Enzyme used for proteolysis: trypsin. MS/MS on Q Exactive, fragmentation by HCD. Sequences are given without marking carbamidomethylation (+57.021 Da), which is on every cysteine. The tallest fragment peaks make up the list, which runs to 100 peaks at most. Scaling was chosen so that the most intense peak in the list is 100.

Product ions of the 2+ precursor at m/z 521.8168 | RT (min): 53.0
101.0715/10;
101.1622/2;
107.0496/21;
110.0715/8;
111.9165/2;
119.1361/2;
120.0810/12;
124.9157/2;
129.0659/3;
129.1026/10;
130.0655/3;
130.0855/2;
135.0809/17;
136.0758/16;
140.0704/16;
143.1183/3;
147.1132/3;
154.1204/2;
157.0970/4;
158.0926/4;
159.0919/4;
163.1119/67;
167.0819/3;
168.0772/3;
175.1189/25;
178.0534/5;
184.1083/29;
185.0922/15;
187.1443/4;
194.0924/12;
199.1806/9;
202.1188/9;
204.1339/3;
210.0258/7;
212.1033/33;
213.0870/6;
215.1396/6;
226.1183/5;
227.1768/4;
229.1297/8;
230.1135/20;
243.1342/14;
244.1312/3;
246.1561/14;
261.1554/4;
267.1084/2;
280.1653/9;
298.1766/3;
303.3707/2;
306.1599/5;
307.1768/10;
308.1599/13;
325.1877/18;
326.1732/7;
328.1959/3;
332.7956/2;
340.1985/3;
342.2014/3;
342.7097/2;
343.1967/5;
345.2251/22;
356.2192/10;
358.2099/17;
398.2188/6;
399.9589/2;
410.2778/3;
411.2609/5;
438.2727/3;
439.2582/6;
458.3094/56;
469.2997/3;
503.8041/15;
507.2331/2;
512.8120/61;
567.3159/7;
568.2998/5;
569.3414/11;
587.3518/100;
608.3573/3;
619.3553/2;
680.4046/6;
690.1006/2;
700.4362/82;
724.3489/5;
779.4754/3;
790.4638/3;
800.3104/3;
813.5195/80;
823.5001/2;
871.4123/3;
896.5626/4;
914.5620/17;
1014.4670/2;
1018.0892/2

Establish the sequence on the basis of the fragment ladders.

Precursor m/z 521.8168, charge 2+, neutral mass 1041.619 Da.

Stepping through the y ions from the C-terminus, beginning from water plus a proton (19.018):
y1 175.1189: +156.1011 = R
y2 246.1561: +71.0372 = A
y3 345.2251: +99.0690 = V
y4 458.3094: +113.0843 = L/I
y5 587.3518: +129.0424 = E
y6 700.4362: +113.0844 = L/I
y7 813.5195: +113.0833 = L/I
y8 914.5620: +101.0425 = T
Delta (MH+ - last y): 128.06 = Q

b series | from N-terminus | start H+ (1.007):
b2 230.1135: +229.1062 = a gap that could be Q + T
b3 343.1967: +113.0832 = L/I

The peptide matched here is QTLLELVAR; its mass is calculated as 1041.618 Da. The steps do not tell L from I, so the letters chosen there are not shown by the ladders.

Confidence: 0.99
What each peak is: [(175.1189, "y1+"), (246.1561, "y2+"), (345.2251, "y3+"), (458.3094, "y4+"), (587.3518, "y5+"), (700.4362, "y6+"), (813.5195, "y7+"), (914.5620, "y8+"), (230.1135, "b2+"), (343.1967, "b3+"), (158.0926, "y1-NH3+"), (229.1297, "y2-NH3+"), (328.1959, "y3-NH3+"), (569.3414, "y5-H2O+"), (896.5626, "y8-H2O+"), (212.1033, "b2-H2O+"), (213.0870, "b2-NH3+"), (325.1877, "b3-H2O+"), (326.1732, "b3-NH3+"), (438.2727, "b4-H2O+"), (439.2582, "b4-NH3+"), (567.3159, "b5-H2O+"), (568.2998, "b5-NH3+"), (680.4046, "b6-H2O+"), (101.0715, "a1+"), (202.1188, "a2+"), (512.8120, "p-H2O++"), (187.1443, "int(TL-CO)"), (199.1806, "int(LL-CO)"), (215.1396, "int(TL)"), (227.1768, "int(LL)"), (243.1342, "int(LE)"), (342.2014, "int(ELV)"), (356.2192, "int(LLE)"), (469.2997, "int(LLEL)")]